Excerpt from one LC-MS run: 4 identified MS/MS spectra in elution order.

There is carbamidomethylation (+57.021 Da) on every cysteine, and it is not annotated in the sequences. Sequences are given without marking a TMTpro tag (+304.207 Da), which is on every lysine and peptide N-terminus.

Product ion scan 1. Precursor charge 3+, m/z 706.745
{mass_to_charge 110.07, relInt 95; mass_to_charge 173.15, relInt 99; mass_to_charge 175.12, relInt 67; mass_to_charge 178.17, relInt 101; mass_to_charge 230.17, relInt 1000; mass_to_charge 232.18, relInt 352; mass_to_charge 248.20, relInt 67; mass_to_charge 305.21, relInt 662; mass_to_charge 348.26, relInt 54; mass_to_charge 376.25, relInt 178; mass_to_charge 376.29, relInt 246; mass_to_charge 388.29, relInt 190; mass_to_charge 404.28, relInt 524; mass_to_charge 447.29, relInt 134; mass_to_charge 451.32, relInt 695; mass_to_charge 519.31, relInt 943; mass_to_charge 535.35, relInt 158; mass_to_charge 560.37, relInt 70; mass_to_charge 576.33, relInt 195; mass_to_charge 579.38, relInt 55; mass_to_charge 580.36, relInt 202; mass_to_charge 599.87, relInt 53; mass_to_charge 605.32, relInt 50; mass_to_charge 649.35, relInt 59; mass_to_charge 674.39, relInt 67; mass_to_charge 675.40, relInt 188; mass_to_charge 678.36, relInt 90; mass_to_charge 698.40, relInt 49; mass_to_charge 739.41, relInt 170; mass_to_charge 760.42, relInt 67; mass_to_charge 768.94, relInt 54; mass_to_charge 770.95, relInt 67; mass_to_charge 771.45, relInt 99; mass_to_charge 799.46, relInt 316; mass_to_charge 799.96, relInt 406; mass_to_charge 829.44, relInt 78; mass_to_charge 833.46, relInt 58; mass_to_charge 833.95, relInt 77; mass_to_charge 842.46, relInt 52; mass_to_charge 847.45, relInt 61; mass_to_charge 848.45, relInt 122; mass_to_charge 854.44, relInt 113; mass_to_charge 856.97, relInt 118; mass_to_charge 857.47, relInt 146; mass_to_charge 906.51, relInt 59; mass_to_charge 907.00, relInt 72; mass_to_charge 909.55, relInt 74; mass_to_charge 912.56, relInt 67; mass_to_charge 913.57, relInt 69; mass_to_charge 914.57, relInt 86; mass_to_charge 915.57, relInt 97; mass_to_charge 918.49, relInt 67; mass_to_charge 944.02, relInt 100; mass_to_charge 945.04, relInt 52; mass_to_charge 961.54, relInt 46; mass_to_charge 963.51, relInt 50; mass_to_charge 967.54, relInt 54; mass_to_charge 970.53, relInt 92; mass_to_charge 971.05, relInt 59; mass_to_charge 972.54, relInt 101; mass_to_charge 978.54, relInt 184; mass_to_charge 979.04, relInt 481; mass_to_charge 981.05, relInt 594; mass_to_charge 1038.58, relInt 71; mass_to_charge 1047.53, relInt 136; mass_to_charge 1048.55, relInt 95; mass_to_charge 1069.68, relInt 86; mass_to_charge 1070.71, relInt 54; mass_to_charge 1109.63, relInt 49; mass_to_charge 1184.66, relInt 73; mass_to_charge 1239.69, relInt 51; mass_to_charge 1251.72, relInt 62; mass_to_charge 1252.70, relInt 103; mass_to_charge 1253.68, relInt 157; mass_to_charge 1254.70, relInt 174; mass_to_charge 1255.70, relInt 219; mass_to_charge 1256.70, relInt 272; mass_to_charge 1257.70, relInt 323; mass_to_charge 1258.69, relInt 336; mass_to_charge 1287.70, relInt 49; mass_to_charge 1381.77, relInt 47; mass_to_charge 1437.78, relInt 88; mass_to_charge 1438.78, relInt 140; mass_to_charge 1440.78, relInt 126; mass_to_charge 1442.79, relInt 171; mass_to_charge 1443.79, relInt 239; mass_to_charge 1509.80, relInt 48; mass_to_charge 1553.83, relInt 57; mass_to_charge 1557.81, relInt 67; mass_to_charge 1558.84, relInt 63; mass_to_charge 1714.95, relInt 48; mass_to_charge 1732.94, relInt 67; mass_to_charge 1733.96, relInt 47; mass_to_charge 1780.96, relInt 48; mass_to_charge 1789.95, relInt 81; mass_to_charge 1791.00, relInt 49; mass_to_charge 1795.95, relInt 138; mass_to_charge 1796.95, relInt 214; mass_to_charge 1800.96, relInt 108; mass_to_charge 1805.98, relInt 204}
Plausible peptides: {"VDGPSSAEGKEK picked at isotope +2": "high, 99%"}
What each peak is:
519.31	b2
451.32	y1
305.21	cleaved tag
404.28	b1
799.96	y10++ M+1
799.46	y10++
376.29	a1
580.36	y2
576.33	b3
535.35	y4++
857.47	y11++ M+1
1047.53	b8
856.97	y11++
771.45	y9++ M+1
1069.68	y4
829.44	b6-H2O
760.42	b5
770.95	y9++
918.49	b7
847.45	b6
833.46	b11++
768.94	b10++
599.87	y5++

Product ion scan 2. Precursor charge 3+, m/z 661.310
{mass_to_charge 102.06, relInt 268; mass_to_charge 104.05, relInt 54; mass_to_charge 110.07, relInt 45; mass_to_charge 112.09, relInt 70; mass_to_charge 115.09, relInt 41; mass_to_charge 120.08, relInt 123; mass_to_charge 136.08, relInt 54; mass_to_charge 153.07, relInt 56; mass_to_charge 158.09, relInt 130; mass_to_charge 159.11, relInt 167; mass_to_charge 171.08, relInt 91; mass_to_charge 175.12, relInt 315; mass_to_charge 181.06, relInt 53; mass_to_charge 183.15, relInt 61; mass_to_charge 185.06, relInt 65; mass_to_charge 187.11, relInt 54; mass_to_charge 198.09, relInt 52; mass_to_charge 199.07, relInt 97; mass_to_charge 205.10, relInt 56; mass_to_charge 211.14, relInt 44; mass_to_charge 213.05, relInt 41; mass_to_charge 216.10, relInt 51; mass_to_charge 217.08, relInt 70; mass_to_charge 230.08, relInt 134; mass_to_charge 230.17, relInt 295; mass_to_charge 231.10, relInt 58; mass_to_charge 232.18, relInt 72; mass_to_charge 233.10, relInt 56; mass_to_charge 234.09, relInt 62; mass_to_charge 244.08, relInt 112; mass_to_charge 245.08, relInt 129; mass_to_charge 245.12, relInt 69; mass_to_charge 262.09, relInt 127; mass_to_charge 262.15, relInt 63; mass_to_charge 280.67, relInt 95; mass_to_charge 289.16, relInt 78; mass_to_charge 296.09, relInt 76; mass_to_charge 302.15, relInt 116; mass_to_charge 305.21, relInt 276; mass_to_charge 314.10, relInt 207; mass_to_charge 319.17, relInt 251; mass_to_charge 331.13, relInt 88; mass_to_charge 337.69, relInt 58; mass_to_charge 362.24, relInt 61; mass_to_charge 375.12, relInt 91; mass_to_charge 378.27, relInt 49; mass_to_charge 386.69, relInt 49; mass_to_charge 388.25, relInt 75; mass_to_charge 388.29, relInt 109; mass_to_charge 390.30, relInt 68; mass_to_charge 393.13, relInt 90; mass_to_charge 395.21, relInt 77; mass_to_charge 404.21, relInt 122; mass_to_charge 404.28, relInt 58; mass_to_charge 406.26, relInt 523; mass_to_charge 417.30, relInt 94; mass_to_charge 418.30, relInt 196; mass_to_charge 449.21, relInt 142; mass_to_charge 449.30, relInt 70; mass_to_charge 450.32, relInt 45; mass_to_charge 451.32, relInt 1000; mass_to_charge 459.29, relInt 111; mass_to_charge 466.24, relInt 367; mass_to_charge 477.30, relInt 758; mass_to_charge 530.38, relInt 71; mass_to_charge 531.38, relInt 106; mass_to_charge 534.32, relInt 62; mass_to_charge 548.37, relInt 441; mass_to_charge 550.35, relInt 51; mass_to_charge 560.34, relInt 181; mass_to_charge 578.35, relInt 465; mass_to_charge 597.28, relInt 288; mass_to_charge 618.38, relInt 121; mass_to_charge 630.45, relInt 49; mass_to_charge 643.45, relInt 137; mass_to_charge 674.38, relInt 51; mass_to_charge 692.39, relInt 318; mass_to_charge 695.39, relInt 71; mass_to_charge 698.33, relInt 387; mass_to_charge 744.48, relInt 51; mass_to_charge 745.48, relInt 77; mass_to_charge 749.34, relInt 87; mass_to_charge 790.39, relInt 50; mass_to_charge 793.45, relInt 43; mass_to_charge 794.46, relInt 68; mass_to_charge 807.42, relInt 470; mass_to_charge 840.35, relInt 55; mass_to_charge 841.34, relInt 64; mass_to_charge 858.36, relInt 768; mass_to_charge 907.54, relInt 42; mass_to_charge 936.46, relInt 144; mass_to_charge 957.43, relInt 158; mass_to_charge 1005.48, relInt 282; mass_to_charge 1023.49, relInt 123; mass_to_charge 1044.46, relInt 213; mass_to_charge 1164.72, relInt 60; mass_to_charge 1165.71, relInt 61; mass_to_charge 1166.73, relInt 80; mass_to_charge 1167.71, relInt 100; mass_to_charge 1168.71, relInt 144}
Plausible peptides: {"TATNDESVCTMFGSR picked at isotope +2": "high, 99%"}
What each peak is:
858.36	y7
477.30	b2
406.26	b1
807.42	b5
578.35	b3
698.33	y6
466.24	y4
692.39	b4
175.12	y1
597.28	y5
1005.48	b7-H2O
305.21	cleaved tag
102.06	immonium E
319.17	y3
1044.46	y9
560.34	b3-H2O
159.11	SV-CO internal
957.43	y8
936.46	b6
449.21	y4-NH3
230.08	ND internal
158.09	y1-NH3
245.08	DE internal
262.09	CT internal
1023.49	b7
120.08	immonium F
302.15	y3-NH3
244.08	CT-H2O internal
459.29	b2-H2O
199.07	ES-H2O internal
375.12	CTM-H2O internal
393.13	CTM internal
331.13	TND internal
112.09	immonium R-NH3
449.30	a2
217.08	ES internal
245.12	y2-NH3
841.34	y7-NH3
262.15	y2
234.09	CT-CO internal
205.10	TM-CO internal
233.10	TM internal
840.35	y7-H2O
104.05	immonium M
187.11	SV internal
198.09	TN-H2O internal
216.10	TN internal
674.38	b4-H2O
550.35	a3
790.39	b5-NH3
378.27	a1

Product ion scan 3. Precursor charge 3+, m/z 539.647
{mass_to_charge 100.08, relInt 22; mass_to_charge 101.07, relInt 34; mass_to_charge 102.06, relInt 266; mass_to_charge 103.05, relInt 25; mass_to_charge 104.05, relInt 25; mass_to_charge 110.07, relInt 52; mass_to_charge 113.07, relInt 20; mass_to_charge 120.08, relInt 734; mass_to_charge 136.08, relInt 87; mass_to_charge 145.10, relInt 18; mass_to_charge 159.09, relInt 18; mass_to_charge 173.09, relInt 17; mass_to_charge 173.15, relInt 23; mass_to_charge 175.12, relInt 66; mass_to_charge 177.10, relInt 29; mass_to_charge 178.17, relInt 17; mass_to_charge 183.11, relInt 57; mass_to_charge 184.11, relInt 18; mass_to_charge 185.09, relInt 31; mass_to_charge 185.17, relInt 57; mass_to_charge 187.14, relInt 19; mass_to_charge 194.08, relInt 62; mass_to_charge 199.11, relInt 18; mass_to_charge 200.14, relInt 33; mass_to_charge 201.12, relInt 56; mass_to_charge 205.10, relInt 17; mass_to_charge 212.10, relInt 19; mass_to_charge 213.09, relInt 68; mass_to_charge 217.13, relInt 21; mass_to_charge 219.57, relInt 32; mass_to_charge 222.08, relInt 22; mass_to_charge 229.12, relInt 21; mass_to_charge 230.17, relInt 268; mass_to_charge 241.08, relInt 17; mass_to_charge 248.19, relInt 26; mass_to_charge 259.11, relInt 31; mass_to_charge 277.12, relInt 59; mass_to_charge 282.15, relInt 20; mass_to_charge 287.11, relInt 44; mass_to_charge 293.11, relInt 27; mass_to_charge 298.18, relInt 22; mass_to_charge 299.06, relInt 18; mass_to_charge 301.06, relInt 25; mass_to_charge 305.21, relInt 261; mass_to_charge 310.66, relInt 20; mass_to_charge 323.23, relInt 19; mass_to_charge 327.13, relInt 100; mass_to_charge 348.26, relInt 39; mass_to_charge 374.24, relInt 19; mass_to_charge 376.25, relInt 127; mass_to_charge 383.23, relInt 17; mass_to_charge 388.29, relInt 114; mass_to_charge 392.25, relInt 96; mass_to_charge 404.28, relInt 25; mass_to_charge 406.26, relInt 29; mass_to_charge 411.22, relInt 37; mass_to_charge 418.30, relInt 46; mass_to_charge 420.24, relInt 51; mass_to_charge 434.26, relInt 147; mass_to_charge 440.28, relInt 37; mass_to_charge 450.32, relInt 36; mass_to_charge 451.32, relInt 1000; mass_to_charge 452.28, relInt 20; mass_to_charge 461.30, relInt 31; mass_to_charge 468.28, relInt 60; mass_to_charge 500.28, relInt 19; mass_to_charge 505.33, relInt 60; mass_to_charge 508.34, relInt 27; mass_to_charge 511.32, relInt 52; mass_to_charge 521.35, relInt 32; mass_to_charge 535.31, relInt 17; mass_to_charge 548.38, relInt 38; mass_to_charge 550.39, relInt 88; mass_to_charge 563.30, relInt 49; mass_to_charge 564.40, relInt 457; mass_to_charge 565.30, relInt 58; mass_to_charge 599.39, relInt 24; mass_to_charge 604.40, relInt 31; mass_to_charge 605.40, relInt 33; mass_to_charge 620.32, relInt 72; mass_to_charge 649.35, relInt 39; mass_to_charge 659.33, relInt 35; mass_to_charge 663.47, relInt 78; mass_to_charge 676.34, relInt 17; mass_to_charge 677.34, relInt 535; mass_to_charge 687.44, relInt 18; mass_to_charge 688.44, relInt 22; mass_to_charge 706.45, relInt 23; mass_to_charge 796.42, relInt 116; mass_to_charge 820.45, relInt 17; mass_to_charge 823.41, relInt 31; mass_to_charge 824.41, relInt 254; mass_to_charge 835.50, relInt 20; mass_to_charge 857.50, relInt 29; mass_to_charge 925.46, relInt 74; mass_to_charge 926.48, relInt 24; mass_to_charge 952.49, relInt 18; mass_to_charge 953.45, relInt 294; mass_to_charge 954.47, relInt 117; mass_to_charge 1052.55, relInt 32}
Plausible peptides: {"EEGGFEVIK picked at isotope +1": "high, 99%"}
What each peak is:
451.32	y1
120.08	immonium F
677.34	b4
564.40	y2
953.45	b6
102.06	immonium E
305.21	cleaved tag
824.41	b5
434.26	b1
796.42	a5
663.47	y3
925.46	a6
620.32	b3
277.12	FE internal
201.12	EV-CO internal
563.30	b2
649.35	a4
659.33	b4-H2O
177.10	GF-CO internal
406.26	a1
229.12	EV internal
535.31	a2
205.10	GF internal

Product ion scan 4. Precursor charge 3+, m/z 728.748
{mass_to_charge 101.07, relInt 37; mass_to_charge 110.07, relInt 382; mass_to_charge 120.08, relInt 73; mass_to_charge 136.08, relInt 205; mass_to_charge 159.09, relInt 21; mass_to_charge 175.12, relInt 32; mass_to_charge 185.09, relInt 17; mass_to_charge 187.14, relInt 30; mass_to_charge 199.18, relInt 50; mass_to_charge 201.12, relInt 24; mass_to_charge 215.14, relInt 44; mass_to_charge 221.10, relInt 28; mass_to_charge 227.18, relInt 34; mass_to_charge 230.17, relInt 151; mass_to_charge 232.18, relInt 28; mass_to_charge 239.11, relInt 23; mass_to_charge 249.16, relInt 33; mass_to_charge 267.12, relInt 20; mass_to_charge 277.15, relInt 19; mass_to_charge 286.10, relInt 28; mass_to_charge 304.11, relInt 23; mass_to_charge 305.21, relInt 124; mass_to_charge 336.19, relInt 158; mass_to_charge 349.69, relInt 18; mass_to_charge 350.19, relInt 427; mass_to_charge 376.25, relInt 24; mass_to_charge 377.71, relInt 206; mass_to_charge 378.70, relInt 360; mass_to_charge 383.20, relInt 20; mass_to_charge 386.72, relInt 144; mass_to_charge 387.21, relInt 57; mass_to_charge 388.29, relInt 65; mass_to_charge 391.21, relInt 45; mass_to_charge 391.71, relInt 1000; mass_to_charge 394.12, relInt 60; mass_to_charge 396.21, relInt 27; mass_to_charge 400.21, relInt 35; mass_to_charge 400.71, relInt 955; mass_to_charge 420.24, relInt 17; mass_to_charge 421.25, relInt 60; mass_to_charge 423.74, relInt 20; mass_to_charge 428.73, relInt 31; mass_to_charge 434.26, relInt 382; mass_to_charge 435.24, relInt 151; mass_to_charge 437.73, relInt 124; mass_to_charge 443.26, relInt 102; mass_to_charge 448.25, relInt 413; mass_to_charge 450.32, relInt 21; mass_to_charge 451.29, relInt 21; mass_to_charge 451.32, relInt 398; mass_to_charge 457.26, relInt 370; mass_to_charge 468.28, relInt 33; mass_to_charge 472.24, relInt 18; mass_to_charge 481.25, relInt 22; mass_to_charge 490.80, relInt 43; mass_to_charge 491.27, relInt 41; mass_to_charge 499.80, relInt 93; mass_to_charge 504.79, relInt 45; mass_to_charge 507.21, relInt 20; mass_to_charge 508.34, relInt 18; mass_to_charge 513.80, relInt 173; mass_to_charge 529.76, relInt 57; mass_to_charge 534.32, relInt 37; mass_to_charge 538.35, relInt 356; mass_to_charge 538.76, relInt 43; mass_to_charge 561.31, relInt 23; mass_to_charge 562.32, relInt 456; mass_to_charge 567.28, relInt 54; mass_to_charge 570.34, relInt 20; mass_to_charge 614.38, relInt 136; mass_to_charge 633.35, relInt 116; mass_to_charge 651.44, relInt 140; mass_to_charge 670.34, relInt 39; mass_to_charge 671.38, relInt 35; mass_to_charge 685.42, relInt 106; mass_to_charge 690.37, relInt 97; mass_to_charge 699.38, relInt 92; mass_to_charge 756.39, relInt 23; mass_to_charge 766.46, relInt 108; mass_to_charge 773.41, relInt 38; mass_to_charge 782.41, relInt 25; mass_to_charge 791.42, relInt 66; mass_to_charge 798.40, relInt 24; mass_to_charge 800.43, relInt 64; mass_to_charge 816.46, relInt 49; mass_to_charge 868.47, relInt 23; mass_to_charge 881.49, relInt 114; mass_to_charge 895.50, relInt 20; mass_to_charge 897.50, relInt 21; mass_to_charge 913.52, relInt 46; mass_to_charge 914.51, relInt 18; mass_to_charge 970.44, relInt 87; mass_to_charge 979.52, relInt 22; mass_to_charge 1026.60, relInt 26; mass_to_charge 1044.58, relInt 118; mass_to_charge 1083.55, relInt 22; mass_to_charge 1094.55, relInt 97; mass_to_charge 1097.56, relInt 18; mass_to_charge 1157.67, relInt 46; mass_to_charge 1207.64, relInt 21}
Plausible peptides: {"EQHTLIIYDDLSK picked at isotope +1": "high, 99%"}
What each peak is:
391.71	b4-H2O++
400.71	b4++
562.32	b2
350.19	b3++
448.25	b5-H2O++
451.32	y1
434.26	b1
110.07	immonium H
457.26	b5++
538.35	y2
136.08	immonium Y
513.80	b6++
651.44	y3
305.21	cleaved tag
881.49	y5
766.46	y4
699.38	b3
800.43	b4
394.12	YDD internal
199.18	LI-CO internal
504.79	b6-H2O++
215.14	TL internal
534.32	a2
101.07	immonium Q
671.38	a3
227.18	LI internal
249.16	IY-CO internal
187.14	TL-CO internal
221.10	HT-H2O internal
1026.60	b6
782.41	b4-H2O
201.12	LS internal
239.11	HT internal
507.21	IYDD internal
570.34	b7++
895.50	b5-H2O
277.15	IY internal

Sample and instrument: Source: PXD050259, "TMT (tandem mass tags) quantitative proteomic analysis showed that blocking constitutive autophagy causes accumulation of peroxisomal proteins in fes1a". The biological material was derived from Arabidopsis thaliana. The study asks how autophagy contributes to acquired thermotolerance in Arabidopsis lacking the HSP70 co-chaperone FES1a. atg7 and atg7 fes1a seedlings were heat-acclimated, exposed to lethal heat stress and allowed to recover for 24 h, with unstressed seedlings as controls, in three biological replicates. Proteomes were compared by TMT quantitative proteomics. Digestion enzyme: trypsin. Measured on Q Exactive HF (HCD).